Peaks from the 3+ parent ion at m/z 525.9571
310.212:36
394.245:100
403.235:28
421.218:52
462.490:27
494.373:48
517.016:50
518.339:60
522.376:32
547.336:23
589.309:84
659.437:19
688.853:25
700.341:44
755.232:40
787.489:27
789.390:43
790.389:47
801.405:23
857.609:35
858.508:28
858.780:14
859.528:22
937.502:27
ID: IVHPVLQAEWDLR (fairly confident, 90%)
Mods: none
Chemical formula: C73H114N20O19
Error: -4.7 ppm
Bond coverage: 5 of 12
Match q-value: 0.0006
Source protein: NADH dehydrogenase [ubiquinone] 1 alpha subcomplex subunit 13 (CHLRE_16g664600v5, Q6UP32)
Protein positions: 84-96
Measured neutral mass: 1574.849 Da
Annotated peaks: int(PVL) (310.212); b7^2 (394.245); y3 (403.235); y4 (589.309); b6 (659.437); y5-18 (700.341); b7 (787.489); y6 (789.390); b8 (858.508)

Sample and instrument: Source organism: Chlamydomonas reinhardtii. Sample details: material: purified mitochondria; extract: immunoprecipitation eluate. The peptides come from proteins digested with trypsin. Spectra were acquired on Q Exactive.